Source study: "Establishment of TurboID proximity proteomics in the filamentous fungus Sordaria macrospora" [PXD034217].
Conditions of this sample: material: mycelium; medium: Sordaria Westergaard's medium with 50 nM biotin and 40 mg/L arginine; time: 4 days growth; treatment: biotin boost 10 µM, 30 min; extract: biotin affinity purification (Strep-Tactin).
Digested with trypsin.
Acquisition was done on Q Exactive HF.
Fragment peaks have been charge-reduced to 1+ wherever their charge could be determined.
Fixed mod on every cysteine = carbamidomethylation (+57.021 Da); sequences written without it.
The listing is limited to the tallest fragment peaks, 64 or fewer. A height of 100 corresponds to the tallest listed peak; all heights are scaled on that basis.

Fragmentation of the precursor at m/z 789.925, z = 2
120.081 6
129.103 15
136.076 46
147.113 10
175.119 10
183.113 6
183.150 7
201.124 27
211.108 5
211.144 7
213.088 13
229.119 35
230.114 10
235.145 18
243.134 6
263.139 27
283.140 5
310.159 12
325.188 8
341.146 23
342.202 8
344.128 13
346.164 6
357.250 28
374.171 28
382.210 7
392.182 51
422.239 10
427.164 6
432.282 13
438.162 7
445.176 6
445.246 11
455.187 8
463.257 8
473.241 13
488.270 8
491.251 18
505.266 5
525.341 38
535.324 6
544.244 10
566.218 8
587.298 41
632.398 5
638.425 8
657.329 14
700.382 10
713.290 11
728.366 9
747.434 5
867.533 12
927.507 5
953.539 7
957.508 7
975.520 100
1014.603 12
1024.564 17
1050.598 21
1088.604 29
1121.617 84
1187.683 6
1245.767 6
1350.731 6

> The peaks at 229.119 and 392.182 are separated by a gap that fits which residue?
Measured gap 163.063 versus residue mass 163.063: a match to tyrosine (Y).

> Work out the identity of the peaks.
147.113 is y1 +K; 432.282 is y4 +LAT; 632.398 is y6 +TV; 975.520 is y9 +PMD; 1088.604 is y10 +L; 1187.683 is y11 +V; 1350.731 is y12 +Y; 229.119 is b2 +EV; 392.182 is b3 +Y; 491.251 is b4 +V; 129.103 is y1-H2O; 957.508 is y9-H2O; 211.108 is b2-H2O; 374.171 is b3-H2O; 473.241 is b4-H2O; 201.124 is a2; 463.257 is a4; 183.150 is internal LP-CO; 211.144 is internal LP; 235.145 is internal VY-CO; 263.139 is internal VY; 344.128 is internal PMD; 445.176 is internal PMDT; 544.244 is internal PMDTV; 657.329 is internal PMDTVL; 136.076 is Y immonium

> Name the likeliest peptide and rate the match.
1. EVYVLPMDTVLATK (99%)

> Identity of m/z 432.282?
The annotation at m/z 432.282 is y4, which stands for the last 4 residues (LATK), charge 1+.

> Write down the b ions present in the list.
b2, b3 and b4.